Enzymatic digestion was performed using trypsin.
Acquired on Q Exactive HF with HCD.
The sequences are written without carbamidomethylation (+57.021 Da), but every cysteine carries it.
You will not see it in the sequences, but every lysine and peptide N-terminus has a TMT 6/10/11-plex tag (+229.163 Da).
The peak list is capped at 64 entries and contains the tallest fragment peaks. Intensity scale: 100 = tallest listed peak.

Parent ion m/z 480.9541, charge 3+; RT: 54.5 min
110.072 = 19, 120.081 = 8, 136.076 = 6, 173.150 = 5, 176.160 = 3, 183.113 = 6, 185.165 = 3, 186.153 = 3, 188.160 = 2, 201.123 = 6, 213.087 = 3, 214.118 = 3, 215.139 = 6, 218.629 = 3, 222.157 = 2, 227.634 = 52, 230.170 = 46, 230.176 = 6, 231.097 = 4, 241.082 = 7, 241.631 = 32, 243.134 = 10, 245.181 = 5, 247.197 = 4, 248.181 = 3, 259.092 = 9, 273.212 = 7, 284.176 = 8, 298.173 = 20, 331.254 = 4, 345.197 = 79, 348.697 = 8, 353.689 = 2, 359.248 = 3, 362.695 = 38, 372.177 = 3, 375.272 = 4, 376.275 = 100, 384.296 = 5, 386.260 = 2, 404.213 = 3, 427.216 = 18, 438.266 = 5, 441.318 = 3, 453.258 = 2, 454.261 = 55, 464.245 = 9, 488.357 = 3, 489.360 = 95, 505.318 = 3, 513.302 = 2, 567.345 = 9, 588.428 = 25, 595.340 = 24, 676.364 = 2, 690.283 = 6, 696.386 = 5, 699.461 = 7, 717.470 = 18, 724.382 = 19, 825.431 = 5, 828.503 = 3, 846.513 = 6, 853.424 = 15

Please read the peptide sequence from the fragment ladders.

The neutral mass of the precursor (m/z 480.9541, 3+) is 1439.840 Da.

y series, C-terminal end first, starting from the mass of water plus a proton (19.018):
y1 376.275: +357.257 = K(+229.16)
y2 489.360: +113.085 = L/I
y3 588.428: +99.068 = V
y4 717.470: +129.042 = E
y5 846.513: +129.043 = E
Remaining mass between the last y ion and MH+: 594.33 = an unassigned stretch

b series | from N-terminus | start H+ (1.007):
b1 345.197: +344.190 = D with the terminal +229.16
b3 595.340: +250.143 = perhaps H + L/I (order unknown)
b4 724.382: +129.042 = E
b5 853.424: +129.042 = E
From the last b ion to the whole peptide (MH+, less water): 569.41 = an unassigned stretch

These steps get as far as D[250.143 Da]EEVLK, leaving the gaps open. Any L could be I.

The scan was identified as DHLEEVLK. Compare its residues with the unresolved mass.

HL weighs 250.143, for the gap of 250.143.
Calculated mass 1439.839 Da; observed 1439.840 Da.

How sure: secure, 99%
Explained peaks:
- 110.072: immonium H
- 215.139: LE-CO internal
- 230.170: whole tag
- 231.097: EE-CO internal
- 241.082: EE-H2O internal
- 241.631: b2++
- 243.134: LE internal
- 245.181: y2++
- 259.092: EE internal
- 298.173: b3++
- 345.197: b1
- 353.689: b4-H2O++
- 359.248: y1-NH3
- 362.695: b4++
- 372.177: LEE internal
- 376.275: y1
- 427.216: b5++
- 454.261: a2
- 464.245: b2-H2O
- 489.360: y2
- 567.345: a3
- 588.428: y3
- 595.340: b3
- 696.386: a4
- 699.461: y4-H2O
- 717.470: y4
- 724.382: b4
- 825.431: a5
- 828.503: y5-H2O
- 846.513: y5
- 853.424: b5